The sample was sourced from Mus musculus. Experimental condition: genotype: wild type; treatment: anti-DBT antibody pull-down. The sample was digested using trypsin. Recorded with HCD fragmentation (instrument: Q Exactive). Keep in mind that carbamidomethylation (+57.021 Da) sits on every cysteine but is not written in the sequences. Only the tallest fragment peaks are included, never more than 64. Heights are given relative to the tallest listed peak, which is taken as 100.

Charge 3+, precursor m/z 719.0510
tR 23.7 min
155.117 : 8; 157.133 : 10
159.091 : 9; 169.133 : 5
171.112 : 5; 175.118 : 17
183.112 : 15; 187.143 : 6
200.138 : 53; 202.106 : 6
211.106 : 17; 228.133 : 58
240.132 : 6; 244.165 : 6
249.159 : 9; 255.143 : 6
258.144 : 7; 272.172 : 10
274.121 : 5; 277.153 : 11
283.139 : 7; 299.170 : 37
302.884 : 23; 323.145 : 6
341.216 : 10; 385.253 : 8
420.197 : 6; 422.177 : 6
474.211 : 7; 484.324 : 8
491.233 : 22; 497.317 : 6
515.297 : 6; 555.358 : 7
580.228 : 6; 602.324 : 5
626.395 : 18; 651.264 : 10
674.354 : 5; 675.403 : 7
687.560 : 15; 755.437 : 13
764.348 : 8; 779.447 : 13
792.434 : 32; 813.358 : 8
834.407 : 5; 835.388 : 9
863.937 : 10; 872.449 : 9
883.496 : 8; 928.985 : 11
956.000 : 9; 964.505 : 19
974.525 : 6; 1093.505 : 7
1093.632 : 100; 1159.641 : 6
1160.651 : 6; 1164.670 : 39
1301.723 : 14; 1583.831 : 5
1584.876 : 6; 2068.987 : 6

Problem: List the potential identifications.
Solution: NLALCPANHAPLQEAAVIPR [99%]

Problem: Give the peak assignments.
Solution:
- int(AV), 171.112
- y1, 175.118
- a2, 200.138
- b2-NH3, 211.106
- b2, 228.133
- y2-NH3, 255.143
- y2, 272.172
- int(LC), 274.121
- int(PAN), 283.139
- b3, 299.170
- int(ANH), 323.145
- y3, 385.253
- int(PANH), 420.197
- y4, 484.324
- int(PANHA), 491.233
- y5, 555.358
- y6, 626.395
- y7, 755.437
- y15++, 792.434
- y16-NH3++, 863.937
- y16++, 872.449
- y8, 883.496
- y17++, 928.985
- y18-NH3++, 956.000
- y18++, 964.505
- y10, 1093.632
- y11, 1164.670
- y12, 1301.723

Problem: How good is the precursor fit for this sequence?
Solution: Taking 719.0529 as the calculated m/z, the error equals -2.6 ppm.

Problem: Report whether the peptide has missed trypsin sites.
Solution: No missed sites.